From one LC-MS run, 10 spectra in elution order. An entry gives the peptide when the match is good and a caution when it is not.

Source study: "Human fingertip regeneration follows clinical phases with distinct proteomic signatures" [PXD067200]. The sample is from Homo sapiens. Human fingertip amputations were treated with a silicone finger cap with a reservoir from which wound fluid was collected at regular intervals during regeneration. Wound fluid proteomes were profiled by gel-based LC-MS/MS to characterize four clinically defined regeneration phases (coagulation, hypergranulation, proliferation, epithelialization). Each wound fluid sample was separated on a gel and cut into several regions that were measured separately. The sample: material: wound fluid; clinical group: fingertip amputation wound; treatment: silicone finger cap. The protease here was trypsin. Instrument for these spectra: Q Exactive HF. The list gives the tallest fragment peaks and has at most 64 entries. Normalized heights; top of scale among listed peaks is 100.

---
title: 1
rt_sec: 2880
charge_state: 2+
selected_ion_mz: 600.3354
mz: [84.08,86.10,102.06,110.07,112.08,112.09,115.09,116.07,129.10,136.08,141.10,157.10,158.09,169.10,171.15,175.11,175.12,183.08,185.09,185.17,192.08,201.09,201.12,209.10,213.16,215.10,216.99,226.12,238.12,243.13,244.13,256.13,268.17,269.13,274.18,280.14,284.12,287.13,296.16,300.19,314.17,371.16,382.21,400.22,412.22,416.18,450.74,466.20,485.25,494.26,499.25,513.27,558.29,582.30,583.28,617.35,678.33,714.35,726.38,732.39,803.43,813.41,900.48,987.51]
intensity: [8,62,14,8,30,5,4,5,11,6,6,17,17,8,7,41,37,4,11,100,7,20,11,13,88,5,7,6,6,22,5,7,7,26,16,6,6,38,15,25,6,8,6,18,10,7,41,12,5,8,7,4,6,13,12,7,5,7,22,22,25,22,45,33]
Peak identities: -
Ranking: unassigned

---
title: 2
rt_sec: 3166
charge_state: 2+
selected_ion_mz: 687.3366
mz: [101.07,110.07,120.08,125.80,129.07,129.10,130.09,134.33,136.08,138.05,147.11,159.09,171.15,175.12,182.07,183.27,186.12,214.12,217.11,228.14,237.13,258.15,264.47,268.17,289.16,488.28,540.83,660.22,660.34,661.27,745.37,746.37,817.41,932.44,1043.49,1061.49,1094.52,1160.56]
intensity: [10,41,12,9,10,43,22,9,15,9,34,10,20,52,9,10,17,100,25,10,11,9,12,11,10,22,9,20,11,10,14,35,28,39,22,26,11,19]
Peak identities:
101.07  AG-CO internal
129.07  AG internal
175.12  y1
186.12  a2
214.12  b2
746.37  y7
817.41  y8
932.44  y9
1043.49  y10-H2O
1061.49  y10
1160.56  y11
Ranking:
* VNVEDAGGE[Carbamidomethyl]TLGR	possible, 60%

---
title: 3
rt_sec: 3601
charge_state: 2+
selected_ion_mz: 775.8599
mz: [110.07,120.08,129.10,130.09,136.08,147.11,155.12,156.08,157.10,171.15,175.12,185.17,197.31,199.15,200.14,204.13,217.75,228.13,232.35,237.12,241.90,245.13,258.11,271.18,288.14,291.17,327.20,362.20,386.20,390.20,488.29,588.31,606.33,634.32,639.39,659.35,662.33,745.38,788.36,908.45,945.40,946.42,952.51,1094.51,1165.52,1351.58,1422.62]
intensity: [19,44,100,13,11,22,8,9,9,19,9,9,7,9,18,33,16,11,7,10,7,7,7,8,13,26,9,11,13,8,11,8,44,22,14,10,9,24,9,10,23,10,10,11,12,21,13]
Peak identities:
120.08  Imm-F
129.10  y1-H2O
130.09  y1-NH3
147.11  y1
200.14  b2
204.13  y2
245.13  PF internal
258.11  AAD internal
271.18  b3
291.17  y3
362.20  y4
386.20  b4
588.31  y6-H2O
606.33  y6
945.40  b8
1165.52  y10
1351.58  y12
1422.62  y13
Ranking:
* KAADDT[Formyl]WEPFASGK	likely, 70%

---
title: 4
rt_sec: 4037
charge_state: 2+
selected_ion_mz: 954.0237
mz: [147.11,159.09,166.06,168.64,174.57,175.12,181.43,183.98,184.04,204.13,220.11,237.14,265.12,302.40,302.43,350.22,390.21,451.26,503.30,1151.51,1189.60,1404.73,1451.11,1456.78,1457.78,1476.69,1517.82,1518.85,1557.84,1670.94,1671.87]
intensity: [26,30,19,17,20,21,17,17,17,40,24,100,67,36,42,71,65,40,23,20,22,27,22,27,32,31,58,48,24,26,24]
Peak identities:
147.11  y1
159.09  Imm-W
204.13  y2
237.14  b2
350.22  b3
390.21  y3
451.26  b4
503.30  y4
1404.73  b13
1456.78  y13
1457.78  y13 13C
1517.82  b14
1557.84  y14
1670.94  y15
Ranking:
* VHLTPEE[Methyl]KTAVNALWGK	unlikely, 15%
* VHLTPE[Methyl]EKTAVNALWGK	unlikely, 15%
Localization is not certain.

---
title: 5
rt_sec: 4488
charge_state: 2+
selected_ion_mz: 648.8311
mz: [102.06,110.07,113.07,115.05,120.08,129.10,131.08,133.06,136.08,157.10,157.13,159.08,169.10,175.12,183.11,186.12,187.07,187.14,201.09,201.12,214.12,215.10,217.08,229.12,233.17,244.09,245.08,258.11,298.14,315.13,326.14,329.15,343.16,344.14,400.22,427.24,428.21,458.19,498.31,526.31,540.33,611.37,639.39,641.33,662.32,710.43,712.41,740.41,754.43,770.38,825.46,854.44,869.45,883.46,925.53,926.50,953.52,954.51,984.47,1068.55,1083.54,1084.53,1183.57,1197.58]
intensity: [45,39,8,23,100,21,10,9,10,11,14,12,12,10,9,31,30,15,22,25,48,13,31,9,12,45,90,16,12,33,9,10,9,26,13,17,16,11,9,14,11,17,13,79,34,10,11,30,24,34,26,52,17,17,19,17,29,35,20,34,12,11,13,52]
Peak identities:
102.06  Imm-E
175.12  y1
186.12  a2
214.12  b2
326.14  VDE-H2O internal
329.15  NVD internal
343.16  EVGG internal
344.14  VDE internal
400.22  a4
428.21  b4
458.19  NVDE internal
641.33  y7
740.41  y8
869.45  y9
984.47  y10
1083.54  y11
1197.58  y12
Ranking:
* VNVDEVGGE[Dehydrated]ALGR	likely, 80%

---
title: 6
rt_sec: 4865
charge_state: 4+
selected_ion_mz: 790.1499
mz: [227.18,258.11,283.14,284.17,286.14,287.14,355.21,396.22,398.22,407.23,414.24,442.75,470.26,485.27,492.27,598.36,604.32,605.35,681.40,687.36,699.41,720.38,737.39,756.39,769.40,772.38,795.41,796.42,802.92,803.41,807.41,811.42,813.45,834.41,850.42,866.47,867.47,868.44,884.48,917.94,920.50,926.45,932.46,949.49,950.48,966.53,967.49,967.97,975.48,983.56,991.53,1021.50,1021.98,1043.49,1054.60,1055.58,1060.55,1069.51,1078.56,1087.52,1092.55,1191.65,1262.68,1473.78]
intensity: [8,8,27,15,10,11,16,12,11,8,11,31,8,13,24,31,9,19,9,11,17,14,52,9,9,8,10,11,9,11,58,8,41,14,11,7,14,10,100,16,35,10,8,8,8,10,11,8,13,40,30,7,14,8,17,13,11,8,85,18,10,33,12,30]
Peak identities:
227.18  b2
398.22  IFH internal
737.39  y13-NH3^2
802.92  y14^2
1060.55  y9-H2O
1078.56  y9
1087.52  b19-NH3^2
1191.65  y10
1262.68  y11
1473.78  y13-NH3
Ranking:
* IIFHENYNAGTYQNDIALIEM[Oxidation]KKDGNK at M+2	possible, 50%

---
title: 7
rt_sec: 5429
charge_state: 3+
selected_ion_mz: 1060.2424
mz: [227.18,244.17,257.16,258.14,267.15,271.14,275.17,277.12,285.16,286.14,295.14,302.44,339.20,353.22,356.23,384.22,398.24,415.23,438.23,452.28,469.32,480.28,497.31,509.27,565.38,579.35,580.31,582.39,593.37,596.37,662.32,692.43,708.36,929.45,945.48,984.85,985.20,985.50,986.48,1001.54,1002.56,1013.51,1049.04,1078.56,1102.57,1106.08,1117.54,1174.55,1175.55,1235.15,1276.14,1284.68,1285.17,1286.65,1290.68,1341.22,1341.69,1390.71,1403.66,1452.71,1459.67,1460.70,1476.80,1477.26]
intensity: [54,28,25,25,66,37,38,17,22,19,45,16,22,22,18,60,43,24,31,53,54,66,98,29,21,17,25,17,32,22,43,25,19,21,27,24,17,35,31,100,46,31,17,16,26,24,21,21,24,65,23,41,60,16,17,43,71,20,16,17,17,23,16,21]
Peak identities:
227.18  b2
257.16  y2-H2O
258.14  y2-NH3
271.14  GNV internal
275.17  y2
285.16  LGN internal
384.22  LGNV internal
398.24  b4
438.23  y3
469.32  a5
480.28  b5-NH3
497.31  b5
509.27  y4
580.31  y5
593.37  b6-NH3
692.43  b7-NH3
708.36  y6
945.48  y16^2
984.85  y26^3
1001.54  y9
1102.57  y10
1106.08  y19^2
1285.17  y22^2
1341.69  y23^2
1476.80  y26^2
Ranking:
* LLGNVLVC[Carbamidomethyl]VLAHHFGK[Trimethyl]EFTPPVQAAYQK	unlikely, 35%

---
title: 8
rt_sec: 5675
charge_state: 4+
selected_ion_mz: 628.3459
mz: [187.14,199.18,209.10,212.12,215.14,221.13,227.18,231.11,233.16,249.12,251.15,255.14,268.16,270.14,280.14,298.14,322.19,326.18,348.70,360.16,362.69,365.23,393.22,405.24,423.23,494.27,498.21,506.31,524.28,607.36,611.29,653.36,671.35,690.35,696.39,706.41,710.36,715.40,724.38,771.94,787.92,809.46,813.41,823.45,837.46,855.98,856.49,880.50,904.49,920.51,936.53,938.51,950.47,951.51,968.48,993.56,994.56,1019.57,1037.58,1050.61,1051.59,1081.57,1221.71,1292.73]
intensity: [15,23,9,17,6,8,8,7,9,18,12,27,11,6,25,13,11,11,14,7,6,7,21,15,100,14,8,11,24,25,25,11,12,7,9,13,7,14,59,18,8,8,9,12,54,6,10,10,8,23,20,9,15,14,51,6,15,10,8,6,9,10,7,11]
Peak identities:
187.14  TL-CO internal
199.18  a2
209.10  AH internal
212.12  y4^2
215.14  TL internal
221.13  FT-CO internal
227.18  b2
231.11  FT-H2O internal
249.12  FT internal
251.15  HL internal
255.14  y2
268.16  PAV internal
270.14  TPA internal
280.14  AAH internal
298.14  PAE internal
322.19  AHL internal
326.18  y3
362.69  b6^2
393.22  LAAH internal
423.23  y4
524.28  y5
611.29  b5
671.35  y6
696.39  a6
715.40  b13^2
724.38  b6
771.94  b14^2
787.92  y15^2
837.46  b7
855.98  b16^2
856.49  b16^2 13C
920.51  b17^2
936.53  b8
950.47  y9-H2O
968.48  y9
1019.57  b9-H2O
1037.58  b9
1081.57  y10
1221.71  b11
1292.73  b12
Ranking:
* LLSHC[Carbamidomethyl]LLVTLAAHLPAEFTPAVH	confident, 99%
Modifications: carbamidomethylation on C5
Chemical formula: C116H184N30O30S
Matched intensity: 75%
Backbone bonds with an ion: 16 of 22
Organism: Homo sapiens
Specificity: one end was not made by the enzyme

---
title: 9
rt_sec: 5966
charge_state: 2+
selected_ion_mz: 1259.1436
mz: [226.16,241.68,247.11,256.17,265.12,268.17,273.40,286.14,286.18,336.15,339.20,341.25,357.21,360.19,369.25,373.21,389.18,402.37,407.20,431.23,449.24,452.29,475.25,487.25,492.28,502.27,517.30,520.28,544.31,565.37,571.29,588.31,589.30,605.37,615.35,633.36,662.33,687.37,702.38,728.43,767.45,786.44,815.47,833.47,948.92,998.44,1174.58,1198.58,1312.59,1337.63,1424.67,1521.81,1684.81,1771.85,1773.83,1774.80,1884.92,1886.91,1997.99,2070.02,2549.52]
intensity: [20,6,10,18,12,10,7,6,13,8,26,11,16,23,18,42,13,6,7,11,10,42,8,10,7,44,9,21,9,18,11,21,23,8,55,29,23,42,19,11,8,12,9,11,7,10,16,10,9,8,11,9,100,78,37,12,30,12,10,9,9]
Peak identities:
226.16  PK internal
247.11  b2-H2O
256.17  IAA internal
265.12  b2
268.17  TIA-H2O internal
286.18  TIA internal
357.21  TIAA internal
360.19  b3-H2O
369.25  IAAL internal
373.21  y3
431.23  b4-H2O
449.24  b4
487.25  y4
492.28  a5
502.27  b5-H2O
520.28  b5
605.37  a6
615.35  b6-H2O
633.36  b6
687.37  y6
728.43  b7-H2O
786.44  y7
815.47  b8-H2O
833.47  b8
1174.58  y11
1424.67  y13
1684.81  y15
1771.85  y16
1884.92  y17
1997.99  y18
Ranking:
* YTIAALLSPYSYS[Formyl]TTAVVTNPKE	unlikely, 35%
* YTIAALLSPYSYST[Formyl]TAVVTNPKE	unlikely, 25%
* YTIAALLSPYSYSTT[Formyl]AVVTNPKE	unlikely, 25%
Localization is not certain.
Organism: Homo sapiens

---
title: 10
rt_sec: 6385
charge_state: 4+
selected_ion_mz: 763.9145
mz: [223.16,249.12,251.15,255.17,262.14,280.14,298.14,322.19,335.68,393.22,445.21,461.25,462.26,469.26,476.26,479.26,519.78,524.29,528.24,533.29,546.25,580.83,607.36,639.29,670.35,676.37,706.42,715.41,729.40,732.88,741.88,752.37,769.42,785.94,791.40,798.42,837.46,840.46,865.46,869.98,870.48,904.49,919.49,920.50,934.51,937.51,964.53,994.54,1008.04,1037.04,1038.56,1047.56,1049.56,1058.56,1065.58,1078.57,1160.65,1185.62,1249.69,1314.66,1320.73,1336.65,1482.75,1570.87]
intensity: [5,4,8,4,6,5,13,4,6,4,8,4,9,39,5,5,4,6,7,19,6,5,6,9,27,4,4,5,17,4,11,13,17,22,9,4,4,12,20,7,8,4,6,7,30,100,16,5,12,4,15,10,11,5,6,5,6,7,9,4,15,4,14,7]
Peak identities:
223.16  HL-CO internal
249.12  FT internal
251.15  HL internal
255.17  b2
262.14  y2
280.14  AAH internal
298.14  PAE internal
322.19  AHL internal
335.68  y6^2
393.22  LAAH internal
445.21  PAEF internal
461.25  b4-H2O
462.26  y4
469.26  y9^2
476.26  PAVHA internal
479.26  b4
519.78  y10^2
524.29  b14^3
533.29  y5
546.25  PAEFT internal
580.83  b10-H2O^2
639.29  b5
670.35  y6
729.40  b13^2
732.88  y14-H2O^2
741.88  y14^2
752.37  b6
769.42  y7
785.94  b14^2
798.42  y15^2
840.46  y8
865.46  b7
869.98  b16^2
870.48  b16^2 13C
919.49  y9-H2O
934.51  b17^2
937.51  y9
964.53  b8
1008.04  b18^2
1038.56  y10
1047.56  b9-H2O
1049.56  b19-H2O^2
1058.56  b19^2
1065.58  b9
1160.65  b10-H2O
1185.62  y11
1249.69  b11
1314.66  y12
1320.73  b12
1482.75  y14
1570.87  b14
Ranking:
* [Formyl]-LLSHC[Carbamidomethyl]LLVTLAAHLPAEFTPAVHASLDK	likely, 65%
* LLS[Formyl]HC[Carbamidomethyl]LLVTLAAHLPAEFTPAVHASLDK	unlikely, 20%
Localization is not certain.
Organism: Homo sapiens